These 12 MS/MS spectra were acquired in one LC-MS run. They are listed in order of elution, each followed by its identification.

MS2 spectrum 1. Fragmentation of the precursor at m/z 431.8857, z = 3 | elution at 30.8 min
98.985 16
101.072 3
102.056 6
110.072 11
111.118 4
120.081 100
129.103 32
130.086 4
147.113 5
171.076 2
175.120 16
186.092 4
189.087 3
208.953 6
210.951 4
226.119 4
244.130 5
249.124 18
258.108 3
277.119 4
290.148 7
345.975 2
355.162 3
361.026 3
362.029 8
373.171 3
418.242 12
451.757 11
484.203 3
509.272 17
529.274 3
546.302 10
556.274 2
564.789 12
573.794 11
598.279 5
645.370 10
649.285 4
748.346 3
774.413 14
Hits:
* FEDKEVQKDR [99%]
Share of listed intensity explained: 69%
Fragment annotation: imm. Q = 101.072; imm. E = 102.056; imm. F = 120.081; y1 = 175.120; internal DK = 244.130; a2 = 249.124; b2 = 277.119; y2 = 290.148; internal EDK-H2O = 355.162; internal EDK = 373.171; y3 = 418.242; y7²⁺ = 451.757; y8²⁺ = 509.272; y4-NH3 = 529.274; y4 = 546.302; y9-H2O²⁺ = 564.789; y9²⁺ = 573.794; y5 = 645.370; b5 = 649.285; b6 = 748.346; y6 = 774.413

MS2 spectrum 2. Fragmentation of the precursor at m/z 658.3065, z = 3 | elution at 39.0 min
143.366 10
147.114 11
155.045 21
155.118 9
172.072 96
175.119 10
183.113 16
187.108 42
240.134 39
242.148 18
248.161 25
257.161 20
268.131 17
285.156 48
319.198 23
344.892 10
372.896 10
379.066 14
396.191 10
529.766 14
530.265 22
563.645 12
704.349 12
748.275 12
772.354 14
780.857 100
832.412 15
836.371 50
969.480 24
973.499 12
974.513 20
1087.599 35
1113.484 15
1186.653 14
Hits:
* GNLQGNEYQHQQQEATK [99%]
Share of listed intensity explained: 58%
Fragment annotation: y1 = 147.114; b2-NH3 = 155.045; b2 = 172.072; internal LQ = 242.148; y2 = 248.161; a3 = 257.161; b3-NH3 = 268.131; b3 = 285.156; y3 = 319.198; b4-NH3 = 396.191; y13²⁺ = 780.857; y7 = 832.412; y14-NH3²⁺ = 836.371; y8 = 969.480

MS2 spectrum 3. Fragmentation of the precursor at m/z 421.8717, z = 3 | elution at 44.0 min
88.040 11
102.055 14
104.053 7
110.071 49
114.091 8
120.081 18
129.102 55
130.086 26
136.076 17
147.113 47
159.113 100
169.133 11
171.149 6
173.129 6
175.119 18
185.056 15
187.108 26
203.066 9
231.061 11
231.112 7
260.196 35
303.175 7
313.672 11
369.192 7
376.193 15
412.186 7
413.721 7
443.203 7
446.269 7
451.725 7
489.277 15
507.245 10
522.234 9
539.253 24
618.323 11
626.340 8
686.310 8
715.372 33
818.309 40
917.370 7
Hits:
* SVNRGDMEDIK [90%]
Share of listed intensity explained: 48%
Fragment annotation: imm. D = 88.040; imm. E = 102.055; imm. M = 104.053; y1-H2O = 129.102; y1-NH3 = 130.086; y1 = 147.113; a2 = 159.113; b2 = 187.108; y2 = 260.196; internal NRGD = 443.203; y9²⁺ = 539.253

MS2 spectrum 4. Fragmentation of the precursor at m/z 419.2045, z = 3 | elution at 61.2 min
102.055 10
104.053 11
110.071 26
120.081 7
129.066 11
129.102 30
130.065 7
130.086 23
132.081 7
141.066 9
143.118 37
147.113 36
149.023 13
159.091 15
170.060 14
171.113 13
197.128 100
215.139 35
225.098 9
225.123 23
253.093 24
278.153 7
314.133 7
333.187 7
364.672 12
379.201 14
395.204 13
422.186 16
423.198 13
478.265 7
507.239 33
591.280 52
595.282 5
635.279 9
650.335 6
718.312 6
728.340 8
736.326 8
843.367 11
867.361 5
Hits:
* ELGLDHPDTMK [99%]
Share of listed intensity explained: 64%
Fragment annotation: a1 = 102.055; imm. M = 104.053; imm. H = 110.071; y1-H2O = 129.102; y1-NH3 = 130.086; internal LG-CO = 143.118; y1 = 147.113; internal LG = 171.113; a2 = 215.139; internal DH-CO = 225.098; b2-H2O = 225.123; internal DH = 253.093; y2 = 278.153; internal PDT = 314.133; y6²⁺ = 364.672; y3 = 379.201; y7²⁺ = 422.186; internal GLDH = 423.198; y9²⁺ = 507.239; y5 = 591.280; y6 = 728.340; y7 = 843.367

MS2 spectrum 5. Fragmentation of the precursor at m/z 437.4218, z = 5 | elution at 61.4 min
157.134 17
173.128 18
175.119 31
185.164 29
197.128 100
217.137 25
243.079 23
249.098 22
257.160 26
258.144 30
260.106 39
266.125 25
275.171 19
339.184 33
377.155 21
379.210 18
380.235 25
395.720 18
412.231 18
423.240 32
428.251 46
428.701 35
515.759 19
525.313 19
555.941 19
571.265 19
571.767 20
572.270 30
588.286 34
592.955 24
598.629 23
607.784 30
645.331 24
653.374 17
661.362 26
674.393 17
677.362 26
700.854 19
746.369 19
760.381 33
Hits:
* MQLQQHQLEQEHQLHQK [90%]
Share of listed intensity explained: 27%
Fragment annotation: b2-NH3 = 243.079; y2-H2O = 257.160; y2-NH3 = 258.144; b2 = 260.106; y2 = 275.171; internal HQL = 379.210; y6²⁺ = 395.720; y3 = 412.231; y8-NH3²⁺ = 515.759; y4 = 525.313; y10²⁺ = 645.331; y5 = 653.374; y11-NH3²⁺ = 700.854

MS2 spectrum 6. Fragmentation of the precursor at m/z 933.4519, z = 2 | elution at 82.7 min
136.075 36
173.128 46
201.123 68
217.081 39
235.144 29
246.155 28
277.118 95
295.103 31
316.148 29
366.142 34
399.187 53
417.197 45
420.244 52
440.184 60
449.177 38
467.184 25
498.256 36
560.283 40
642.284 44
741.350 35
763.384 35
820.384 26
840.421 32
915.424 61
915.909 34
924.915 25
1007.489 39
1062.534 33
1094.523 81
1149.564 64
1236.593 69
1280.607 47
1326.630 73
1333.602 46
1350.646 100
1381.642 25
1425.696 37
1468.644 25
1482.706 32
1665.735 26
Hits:
* SLSEVNSSEGIDEVATTK [90%]
Share of listed intensity explained: 38%
Fragment annotation: a2 = 173.128; b2 = 201.123; internal SEV = 316.148; b4-H2O = 399.187; b4 = 417.197; y4 = 420.244; b5-H2O = 498.256; y7 = 763.384; y10 = 1062.534; y11 = 1149.564; y12 = 1236.593; y13-NH3 = 1333.602; y13 = 1350.646

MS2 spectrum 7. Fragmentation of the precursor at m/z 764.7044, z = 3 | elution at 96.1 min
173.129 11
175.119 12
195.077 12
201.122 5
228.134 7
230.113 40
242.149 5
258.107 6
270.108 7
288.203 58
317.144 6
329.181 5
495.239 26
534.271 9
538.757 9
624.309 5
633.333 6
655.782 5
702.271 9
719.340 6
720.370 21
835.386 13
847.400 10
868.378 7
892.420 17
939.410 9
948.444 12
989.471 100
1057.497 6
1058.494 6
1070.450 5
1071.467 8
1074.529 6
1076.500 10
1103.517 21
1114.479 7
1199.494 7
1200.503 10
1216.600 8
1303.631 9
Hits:
* TQSGGKM(+15.99)ELQLNPGDSVMDIR [99%]
Share of listed intensity explained: 72%
Fragment annotation: y1 = 175.119; internal LN = 228.134; b2 = 230.113; internal LQ = 242.149; internal PGD = 270.108; y2 = 288.203; b3 = 317.144; y9²⁺ = 495.239; y4 = 534.271; b10²⁺ = 538.757; y5 = 633.333; y6 = 720.370; y8 = 892.420; b9 = 948.444; y9 = 989.471; b10-H2O = 1058.494; b10 = 1076.500; y10 = 1103.517; y11 = 1216.600; b12 = 1303.631

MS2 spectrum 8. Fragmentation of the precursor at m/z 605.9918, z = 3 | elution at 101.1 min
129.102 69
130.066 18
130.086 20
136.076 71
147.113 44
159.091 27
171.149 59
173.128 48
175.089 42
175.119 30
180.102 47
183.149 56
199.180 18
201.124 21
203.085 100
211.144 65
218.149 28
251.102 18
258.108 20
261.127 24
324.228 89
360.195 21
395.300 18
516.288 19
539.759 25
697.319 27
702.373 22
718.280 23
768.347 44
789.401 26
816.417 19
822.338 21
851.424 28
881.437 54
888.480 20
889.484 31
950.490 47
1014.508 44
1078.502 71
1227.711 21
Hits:
* MAIPLLVPHM(+15.99)NLHDAK [90%]
Share of listed intensity explained: 38%
Fragment annotation: y1-H2O = 129.102; y1-NH3 = 130.086; y1 = 147.113; a2 = 175.089; y2-NH3 = 201.124; b2 = 203.085; y2 = 218.149; internal IPL = 324.228; y9²⁺ = 539.759; y12²⁺ = 702.373; y9-CH4SO = 1014.508; y9 = 1078.502

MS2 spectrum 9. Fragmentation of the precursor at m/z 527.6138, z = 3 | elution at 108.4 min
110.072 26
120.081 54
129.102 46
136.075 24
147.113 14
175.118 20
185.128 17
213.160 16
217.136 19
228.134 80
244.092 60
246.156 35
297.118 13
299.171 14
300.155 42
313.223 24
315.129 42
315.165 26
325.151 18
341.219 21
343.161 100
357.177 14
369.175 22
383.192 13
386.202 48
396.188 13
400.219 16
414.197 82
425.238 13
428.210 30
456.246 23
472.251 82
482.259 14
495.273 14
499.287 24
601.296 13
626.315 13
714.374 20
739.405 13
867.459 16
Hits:
* MILHMIQLEPEAR [99%]
Share of listed intensity explained: 24%
Fragment annotation: imm. H = 110.072; y1 = 175.118; a2 = 217.136; y2 = 246.156; y4 = 472.251; b8-NH3²⁺ = 482.259; b4 = 495.273; y5 = 601.296; b5 = 626.315; y6 = 714.374; b6 = 739.405; b7 = 867.459

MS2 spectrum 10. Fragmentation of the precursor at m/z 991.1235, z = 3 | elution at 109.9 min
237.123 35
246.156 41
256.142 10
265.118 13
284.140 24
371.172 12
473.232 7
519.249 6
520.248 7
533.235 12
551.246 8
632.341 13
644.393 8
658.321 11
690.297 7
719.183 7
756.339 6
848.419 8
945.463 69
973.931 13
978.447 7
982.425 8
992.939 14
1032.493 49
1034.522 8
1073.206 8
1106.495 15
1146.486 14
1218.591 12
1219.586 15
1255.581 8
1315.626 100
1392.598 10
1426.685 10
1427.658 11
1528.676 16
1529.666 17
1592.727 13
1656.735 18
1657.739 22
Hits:
* TYSQAPVDHM(+15.99)PDGIQPWSPTDLASDAR [90%]
Share of listed intensity explained: 81%
Fragment annotation: a2 = 237.123; y2 = 246.156; internal PW-CO = 256.142; b2 = 265.118; internal PW = 284.140; internal PWS = 371.172; y9²⁺ = 473.232; y5 = 519.249; b5-H2O = 533.235; b5 = 551.246; y6 = 632.341; y12²⁺ = 658.321; y8 = 848.419; y9 = 945.463; y18-NH3²⁺ = 978.447; b9-NH3 = 982.425; y10 = 1032.493; b10 = 1146.486; y11 = 1218.591; y11 13C = 1219.586; y12 = 1315.626; b14 = 1528.676; b14 13C = 1529.666; b15-CH4SO = 1592.727; b15 = 1656.735; b15 13C = 1657.739

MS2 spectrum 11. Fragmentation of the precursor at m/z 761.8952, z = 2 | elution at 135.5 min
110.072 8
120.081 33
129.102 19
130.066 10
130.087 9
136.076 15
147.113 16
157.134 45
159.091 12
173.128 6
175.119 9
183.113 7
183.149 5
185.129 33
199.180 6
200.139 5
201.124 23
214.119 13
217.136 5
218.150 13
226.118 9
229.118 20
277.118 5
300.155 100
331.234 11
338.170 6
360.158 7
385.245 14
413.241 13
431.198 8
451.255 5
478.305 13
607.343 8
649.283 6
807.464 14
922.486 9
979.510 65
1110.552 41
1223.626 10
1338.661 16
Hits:
* ALDLMGDSLEFLAK [99%]
Share of listed intensity explained: 81%
Fragment annotation: imm. F = 120.081; y1-H2O = 129.102; y1-NH3 = 130.087; y1 = 147.113; a2 = 157.134; b2 = 185.129; y2-H2O = 200.139; y2-NH3 = 201.124; y2 = 218.150; internal LD = 229.118; internal EF = 277.118; b3 = 300.155; y3 = 331.234; internal DLM = 360.158; a4 = 385.245; b4 = 413.241; y4 = 478.305; y5 = 607.343; y7 = 807.464; y8 = 922.486; y9 = 979.510; y10 = 1110.552; y11 = 1223.626; y12 = 1338.661

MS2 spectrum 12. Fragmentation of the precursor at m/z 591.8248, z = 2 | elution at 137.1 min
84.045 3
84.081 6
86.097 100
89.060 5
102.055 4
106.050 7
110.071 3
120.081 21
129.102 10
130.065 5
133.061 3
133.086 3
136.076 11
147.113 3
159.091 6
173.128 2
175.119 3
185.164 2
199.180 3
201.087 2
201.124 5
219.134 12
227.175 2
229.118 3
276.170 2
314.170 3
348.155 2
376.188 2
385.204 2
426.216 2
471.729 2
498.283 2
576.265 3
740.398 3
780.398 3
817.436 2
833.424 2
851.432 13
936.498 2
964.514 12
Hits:
* FKDLFEALLS [99%]
Share of listed intensity explained: 74%
Fragment annotation: imm. E-H2O = 84.045; imm. K-NH3 = 84.081; imm. L/I = 86.097; imm. E = 102.055; y1 = 106.050; imm. F = 120.081; internal LL-CO = 199.180; internal EA = 201.087; y2-H2O = 201.124; y2 = 219.134; internal LL = 227.175; internal DL = 229.118; b2 = 276.170; internal EAL = 314.170; internal FEA = 348.155; internal DLF = 376.188; b7²⁺ = 426.216; b6 = 780.398; b7-H2O = 833.424; b7 = 851.432; b8 = 964.514

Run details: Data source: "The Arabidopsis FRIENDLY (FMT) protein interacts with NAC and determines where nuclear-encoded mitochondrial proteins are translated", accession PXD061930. This sample is of Arabidopsis thaliana origin. The study asks which proteins are near the Arabidopsis FRIENDLY (FMT) protein during translation, using TurboID proximity labelling. Seedlings expressing Turbo-FMT or the Turbo-YFP control were labelled with biotin, with or without prior cycloheximide to block translation. Biotinylated proteins were purified and identified by LC-MS/MS. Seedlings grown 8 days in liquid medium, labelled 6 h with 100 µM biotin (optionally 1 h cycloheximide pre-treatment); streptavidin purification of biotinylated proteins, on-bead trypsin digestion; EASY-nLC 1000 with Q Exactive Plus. Experimental condition: material: seedlings; time: 8 days growth, 6 h biotin labelling; medium: liquid medium; extract: streptavidin-purified biotinylated proteins, on-bead trypsin digest. Proteolysis: trypsin. Spectra were acquired on Q Exactive Plus.